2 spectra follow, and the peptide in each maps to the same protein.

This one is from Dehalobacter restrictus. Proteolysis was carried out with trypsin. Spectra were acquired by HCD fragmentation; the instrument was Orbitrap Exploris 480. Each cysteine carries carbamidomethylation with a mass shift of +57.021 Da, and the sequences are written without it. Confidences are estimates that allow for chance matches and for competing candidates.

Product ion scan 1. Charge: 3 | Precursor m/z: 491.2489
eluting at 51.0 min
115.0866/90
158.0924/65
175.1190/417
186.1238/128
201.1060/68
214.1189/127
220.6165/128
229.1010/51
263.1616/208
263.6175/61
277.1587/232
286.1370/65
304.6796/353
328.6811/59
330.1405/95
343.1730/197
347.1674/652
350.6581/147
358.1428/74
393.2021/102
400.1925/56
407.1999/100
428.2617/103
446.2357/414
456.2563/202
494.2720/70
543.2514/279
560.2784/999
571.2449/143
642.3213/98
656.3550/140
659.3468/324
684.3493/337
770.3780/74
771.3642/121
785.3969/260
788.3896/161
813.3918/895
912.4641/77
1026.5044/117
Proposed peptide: GERIPMEVNVGDR (prob. 99%)
Ion assignments:
175.1190 → y1
347.1674 → y3
446.2357 → y4
560.2784 → y5
659.3468 → y6
788.3896 → y7
343.1730 → b3
456.2563 → b4
277.1587 → b5 2+
684.3493 → b6
813.3918 → b7
407.1999 → b7 2+
912.4641 → b8
1026.5044 → b9
158.0924 → y1-NH3
330.1405 → y3-NH3
543.2514 → y5-NH3
642.3213 → y6-NH3
770.3780 → y7-H2O
771.3642 → y7-NH3
428.2617 → a4
656.3550 → a6
785.3969 → a7
186.1238 → int VN-CO
201.1060 → int PM-CO
214.1189 → int VN
229.1010 → int PM
358.1428 → int PME

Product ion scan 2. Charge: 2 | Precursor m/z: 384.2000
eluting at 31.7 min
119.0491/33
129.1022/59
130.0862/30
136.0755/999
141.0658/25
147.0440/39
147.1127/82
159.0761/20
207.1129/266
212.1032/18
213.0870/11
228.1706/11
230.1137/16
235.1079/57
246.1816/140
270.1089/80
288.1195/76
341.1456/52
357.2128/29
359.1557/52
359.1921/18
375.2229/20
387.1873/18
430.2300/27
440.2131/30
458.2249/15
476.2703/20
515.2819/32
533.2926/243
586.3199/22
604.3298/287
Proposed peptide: YAGTEVK (prob. 99%)
Ion assignments:
147.1127 → y1
246.1816 → y2
375.2229 → y3
476.2703 → y4
533.2926 → y5
604.3298 → y6
235.1079 → b2
129.1022 → y1-H2O
130.0862 → y1-NH3
228.1706 → y2-H2O
357.2128 → y3-H2O
515.2819 → y5-H2O
586.3199 → y6-H2O
207.1129 → a2
141.0658 → int GT-H2O
159.0761 → int GT
212.1032 → int AGT-H2O
230.1137 → int AGT
270.1089 → int GTE-H2O
288.1195 → int GTE
359.1557 → int AGTE
387.1873 → int GTEV
136.0755 → imm. Y

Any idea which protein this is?
Co-chaperonin GroES (groES, A0A857DJ27).

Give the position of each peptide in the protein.
GERIPMEVNVGDR (51-63), YAGTEVK (69-75).

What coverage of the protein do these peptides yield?
Together they cover 20 out of 94 residues (21%).